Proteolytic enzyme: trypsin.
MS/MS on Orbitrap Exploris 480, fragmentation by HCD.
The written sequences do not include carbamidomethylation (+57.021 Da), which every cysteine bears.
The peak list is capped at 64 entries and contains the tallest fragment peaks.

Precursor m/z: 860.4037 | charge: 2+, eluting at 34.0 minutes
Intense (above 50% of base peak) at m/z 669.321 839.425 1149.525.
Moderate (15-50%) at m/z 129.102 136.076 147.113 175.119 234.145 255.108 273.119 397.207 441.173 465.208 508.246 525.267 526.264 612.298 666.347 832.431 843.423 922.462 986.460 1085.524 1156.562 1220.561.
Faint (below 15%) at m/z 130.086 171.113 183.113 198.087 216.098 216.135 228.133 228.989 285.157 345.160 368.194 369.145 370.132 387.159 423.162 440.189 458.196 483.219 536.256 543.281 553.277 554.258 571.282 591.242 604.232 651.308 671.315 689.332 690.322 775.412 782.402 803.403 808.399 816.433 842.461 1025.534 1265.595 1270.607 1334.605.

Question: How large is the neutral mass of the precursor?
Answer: 1718.793 Da, where the mass equals 2 times (m/z − 1.00728).

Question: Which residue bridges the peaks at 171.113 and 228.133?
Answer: The gap amounts to 57.020; the matching residue is glycine (G) at residue mass 57.021.

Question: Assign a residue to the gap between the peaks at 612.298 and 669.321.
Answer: Subtraction gives 57.023, which matches the residue mass of glycine (G) (57.021).

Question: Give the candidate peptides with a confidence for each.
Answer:
1) IGGGTNAYM[Oxidation]GIGSQYSK, probability 99%

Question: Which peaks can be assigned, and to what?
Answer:
| m/z | ion |
|---|---|
| 129.102 | y1-H2O+ |
| 130.086 | y1-NH3+ |
| 136.076 | Imm-Y |
| 147.113 | y1+ |
| 171.113 | b2+ |
| 198.087 | internal TN-H2O |
| 216.098 | internal TN |
| 216.135 | y2-H2O+ |
| 228.133 | b3+ |
| 234.145 | y2+ |
| 255.108 | internal GTN-H2O |
| 273.119 | internal GTN |
| 285.157 | b4+ |
| 368.194 | b5-H2O+ |
| 397.207 | y3+ |
| 483.219 | b6-NH3+ |
| 525.267 | y4+ |
| 553.277 | b7-H2O+ |
| 554.258 | b7-NH3+ |
| 571.282 | b7+ |
| 612.298 | y5+ |
| 651.308 | y6-H2O+ |
| 669.321 | y6+ |
| 782.402 | y7+ |
| 839.425 | y8+ |
| 922.462 | y9-CH4SO+ |
| 986.460 | y9+ |
| 1085.524 | y10-CH4SO+ |
| 1149.525 | y10+ |
| 1156.562 | y11-CH4SO+ |
| 1220.561 | y11+ |
| 1270.607 | y12-CH4SO+ |
| 1334.605 | y12+ |